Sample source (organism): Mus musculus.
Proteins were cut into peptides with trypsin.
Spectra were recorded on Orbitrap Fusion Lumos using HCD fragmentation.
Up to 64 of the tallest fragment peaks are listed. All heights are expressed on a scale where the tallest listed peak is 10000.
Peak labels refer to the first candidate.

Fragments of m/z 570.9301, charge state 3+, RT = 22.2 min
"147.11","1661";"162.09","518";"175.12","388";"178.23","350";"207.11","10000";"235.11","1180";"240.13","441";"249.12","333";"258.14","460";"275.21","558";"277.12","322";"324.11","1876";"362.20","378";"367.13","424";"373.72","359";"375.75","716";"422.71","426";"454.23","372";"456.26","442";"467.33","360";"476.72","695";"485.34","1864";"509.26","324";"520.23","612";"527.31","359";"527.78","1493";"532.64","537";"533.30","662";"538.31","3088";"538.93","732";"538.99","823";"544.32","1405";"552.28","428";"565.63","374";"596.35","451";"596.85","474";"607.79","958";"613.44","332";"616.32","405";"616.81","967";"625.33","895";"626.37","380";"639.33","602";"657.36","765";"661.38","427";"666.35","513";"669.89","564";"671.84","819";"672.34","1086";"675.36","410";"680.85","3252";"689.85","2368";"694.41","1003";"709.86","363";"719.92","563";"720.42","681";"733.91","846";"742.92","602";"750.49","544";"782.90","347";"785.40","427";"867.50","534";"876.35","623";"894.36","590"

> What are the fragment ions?
147.11 = y1+ | 275.21 = y2+ | 485.34 = y4+ | 613.44 = y5+ | 750.49 = y6+ | 375.75 = y6++ | 533.30 = y9++ | 235.11 = b2+ | 467.33 = y4-H2O+ | 625.33 = y11-H3PO4++ | 689.85 = y12-H3PO4++ | 207.11 = a2+

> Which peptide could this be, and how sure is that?
1. SFES[Phospho]DAEDHKPLKK (99%)

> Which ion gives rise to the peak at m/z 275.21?
m/z 275.21: y2+, the last 2 residues (KK), charge 1+.

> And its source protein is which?
Isoform 3 of Neuronal cell adhesion molecule (Nrcam, Q810U4-3), residues 1179 to 1192.